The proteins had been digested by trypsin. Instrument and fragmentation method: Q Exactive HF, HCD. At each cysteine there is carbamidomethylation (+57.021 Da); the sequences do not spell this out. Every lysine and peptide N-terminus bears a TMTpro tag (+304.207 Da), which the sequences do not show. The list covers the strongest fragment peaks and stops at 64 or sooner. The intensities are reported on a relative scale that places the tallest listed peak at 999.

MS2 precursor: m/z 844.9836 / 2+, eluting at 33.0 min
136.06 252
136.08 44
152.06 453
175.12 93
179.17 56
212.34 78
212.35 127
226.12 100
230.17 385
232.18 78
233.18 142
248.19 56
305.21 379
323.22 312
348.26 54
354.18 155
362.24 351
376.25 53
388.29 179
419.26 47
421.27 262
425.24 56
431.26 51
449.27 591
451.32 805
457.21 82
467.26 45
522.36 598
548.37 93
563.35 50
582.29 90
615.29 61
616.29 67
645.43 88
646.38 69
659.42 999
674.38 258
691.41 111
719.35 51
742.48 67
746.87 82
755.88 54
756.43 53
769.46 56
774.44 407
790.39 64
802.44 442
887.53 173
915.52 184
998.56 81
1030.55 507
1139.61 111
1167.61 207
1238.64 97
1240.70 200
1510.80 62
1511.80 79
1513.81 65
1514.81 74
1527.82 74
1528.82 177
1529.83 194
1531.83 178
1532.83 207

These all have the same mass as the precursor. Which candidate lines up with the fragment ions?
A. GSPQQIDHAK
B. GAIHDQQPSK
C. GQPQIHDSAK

A
Number of matched b and y ions: 14 for A, 3 for B and 5 for C.

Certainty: 0.99
Annotated peaks: internal PQ = 226.12, whole tag = 305.21, internal PQQ = 354.18, b_1 = 362.24, a_2 = 421.27, b_2-H2O = 431.26, b_2 = 449.27, y_1 = 451.32, internal PQQI = 467.26, y_2 = 522.36, internal PQQID = 582.29, a_4 = 646.38, y_3 = 659.42, b_4 = 674.38, internal PQQIDH = 719.35, y_4-H2O = 756.43, y_4 = 774.44, b_5 = 802.44, y_5 = 887.53, b_6 = 915.52, y_6-NH3 = 998.56, b_7 = 1030.55, a_8 = 1139.61, b_8 = 1167.61, b_9 = 1238.64, y_8 = 1240.70